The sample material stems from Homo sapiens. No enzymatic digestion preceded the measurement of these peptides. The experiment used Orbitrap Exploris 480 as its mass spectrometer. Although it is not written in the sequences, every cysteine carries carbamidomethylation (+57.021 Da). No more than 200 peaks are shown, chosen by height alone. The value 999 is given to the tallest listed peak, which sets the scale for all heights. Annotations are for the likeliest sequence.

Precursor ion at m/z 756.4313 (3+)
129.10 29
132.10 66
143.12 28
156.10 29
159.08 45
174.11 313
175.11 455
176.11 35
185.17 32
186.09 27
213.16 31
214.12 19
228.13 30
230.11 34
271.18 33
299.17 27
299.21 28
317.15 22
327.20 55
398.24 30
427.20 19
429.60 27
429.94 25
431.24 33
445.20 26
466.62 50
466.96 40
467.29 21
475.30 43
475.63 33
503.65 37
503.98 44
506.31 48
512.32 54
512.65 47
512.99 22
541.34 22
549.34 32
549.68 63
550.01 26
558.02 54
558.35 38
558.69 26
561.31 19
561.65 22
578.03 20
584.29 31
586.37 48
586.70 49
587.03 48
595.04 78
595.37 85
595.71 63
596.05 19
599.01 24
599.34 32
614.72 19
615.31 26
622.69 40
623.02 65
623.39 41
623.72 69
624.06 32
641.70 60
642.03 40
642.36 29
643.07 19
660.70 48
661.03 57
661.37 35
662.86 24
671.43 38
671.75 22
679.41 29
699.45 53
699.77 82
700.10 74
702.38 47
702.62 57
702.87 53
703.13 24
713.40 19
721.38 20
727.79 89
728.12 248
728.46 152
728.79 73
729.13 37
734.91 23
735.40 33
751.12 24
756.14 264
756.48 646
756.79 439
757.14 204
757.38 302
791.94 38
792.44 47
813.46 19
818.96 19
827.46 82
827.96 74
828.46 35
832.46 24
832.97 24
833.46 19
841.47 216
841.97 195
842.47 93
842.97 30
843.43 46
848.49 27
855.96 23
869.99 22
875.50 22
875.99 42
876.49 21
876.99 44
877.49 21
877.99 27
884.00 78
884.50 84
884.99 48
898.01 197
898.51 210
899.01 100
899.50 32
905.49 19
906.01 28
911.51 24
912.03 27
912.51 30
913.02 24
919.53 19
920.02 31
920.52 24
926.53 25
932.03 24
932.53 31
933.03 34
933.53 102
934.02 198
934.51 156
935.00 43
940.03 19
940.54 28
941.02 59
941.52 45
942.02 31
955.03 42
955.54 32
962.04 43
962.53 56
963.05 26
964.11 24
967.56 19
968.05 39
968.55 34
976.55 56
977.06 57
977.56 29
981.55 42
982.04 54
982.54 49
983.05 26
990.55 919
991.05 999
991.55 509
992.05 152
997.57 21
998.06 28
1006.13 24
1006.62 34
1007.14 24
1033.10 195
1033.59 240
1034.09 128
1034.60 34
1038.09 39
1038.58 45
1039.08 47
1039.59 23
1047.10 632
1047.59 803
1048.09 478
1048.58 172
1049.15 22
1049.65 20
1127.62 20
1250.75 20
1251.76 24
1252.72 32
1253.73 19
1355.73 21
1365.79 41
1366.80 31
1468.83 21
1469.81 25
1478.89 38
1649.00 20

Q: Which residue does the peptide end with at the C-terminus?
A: G (glycine).

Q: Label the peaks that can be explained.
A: b2 = 159.08 | y2 = 175.11 | y2 M+1 = 176.11 | internal-VL-CO = 185.17 | internal-QG = 186.09 | internal-VL = 213.16 | internal-GGV = 214.12 | internal-LGG = 228.13 | b3 = 230.11 | internal-QGL = 299.17 | b4 = 317.15 | y4-H2O = 327.20 | b5-H2O = 427.20 | b5 = 445.20 | b7 = 615.31 | b14(2+) = 734.91 | b16(2+) = 791.94 | b16(2+) M+1 = 792.44 | b17-H2O(2+) = 832.46 | b17-H2O(2+) M+1 = 832.97 | b17(2+) = 841.47 | b17(2+) M+1 = 841.97 | b17(2+) M+2 = 842.47 | b17(2+) M+3 = 842.97 | b9 = 843.43 | b18(2+) = 898.01 | b18(2+) M+1 = 898.51 | b18(2+) M+2 = 899.01 | b18(2+) M+3 = 899.50 | b19(2+) = 933.53 | b20(2+) = 962.04 | y20-NH3(2+) = 967.56 | y20-NH3(2+) M+1 = 968.05 | b21-H2O(2+) = 981.55 | b21(2+) = 990.55 | b21(2+) M+1 = 991.05 | b21(2+) M+2 = 991.55 | b21(2+) M+3 = 992.05 | b22-H2O(2+) = 1038.09 | b22-NH3(2+) = 1038.58 | b22-NH3(2+) M+1 = 1039.08 | b22-NH3(2+) M+2 = 1039.59 | b22(2+) = 1047.10 | b22(2+) M+1 = 1047.59 | b22(2+) M+2 = 1048.09 | b22(2+) M+3 = 1048.58 | b11 = 1127.62 | y14-H2O = 1250.75 | y14-H2O M+1 = 1251.76 | b13 = 1355.73 | b14 = 1468.83

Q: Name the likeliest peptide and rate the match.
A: TGASQGLLDRKEVLGGVIAGGLVG
Confidence: confident, 99%

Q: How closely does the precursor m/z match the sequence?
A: By calculation the m/z is 756.4288, which means an error of +3.3 ppm.

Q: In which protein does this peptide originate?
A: Syndecan-1 (SDC1, P18827), residues 240 to 263.